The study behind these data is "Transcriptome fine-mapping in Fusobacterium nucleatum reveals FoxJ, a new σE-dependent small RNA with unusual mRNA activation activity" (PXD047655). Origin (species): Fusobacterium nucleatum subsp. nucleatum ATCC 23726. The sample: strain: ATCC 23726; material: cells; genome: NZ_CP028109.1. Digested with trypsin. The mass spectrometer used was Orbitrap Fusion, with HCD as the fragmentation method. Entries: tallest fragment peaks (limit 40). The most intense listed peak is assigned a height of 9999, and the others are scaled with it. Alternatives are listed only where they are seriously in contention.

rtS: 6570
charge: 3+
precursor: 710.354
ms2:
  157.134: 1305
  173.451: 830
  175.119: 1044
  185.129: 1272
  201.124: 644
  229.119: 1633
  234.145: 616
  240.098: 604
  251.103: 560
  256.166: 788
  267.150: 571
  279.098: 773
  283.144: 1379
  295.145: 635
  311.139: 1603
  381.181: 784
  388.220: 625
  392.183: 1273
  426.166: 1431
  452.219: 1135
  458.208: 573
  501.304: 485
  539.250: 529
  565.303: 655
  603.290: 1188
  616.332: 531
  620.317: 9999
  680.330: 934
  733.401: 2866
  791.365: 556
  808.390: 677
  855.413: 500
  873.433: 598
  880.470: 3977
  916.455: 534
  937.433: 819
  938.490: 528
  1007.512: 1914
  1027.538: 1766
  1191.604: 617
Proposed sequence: ALAFAQQADYLEQDLAM(+15.99)SK (confidence 0.90)
Mods: oxidation on M17; Chemical formula: C93H145N23O32S; Matched intensity: 27%; Bonds covered: 10 of 18; From protein: glycerophosphodiester phosphodiesterase (glpQ, D5REY0); Protein's organism: Fusobacterium nucleatum; Observed mass: 2128.040 Da
Fragment annotation: a2 157.134, b2 185.129, y2 234.145, b3 256.166, y3 381.181, y4-CH4SO 388.220, int DYL 392.183, y4 452.219, y5-CH4SO 501.304, y5 565.303, y6-CH4SO 616.332, y6 680.330, y7-NH3 791.365, y7 808.390, y8-CH4SO 873.433, b9 916.455, y8 937.433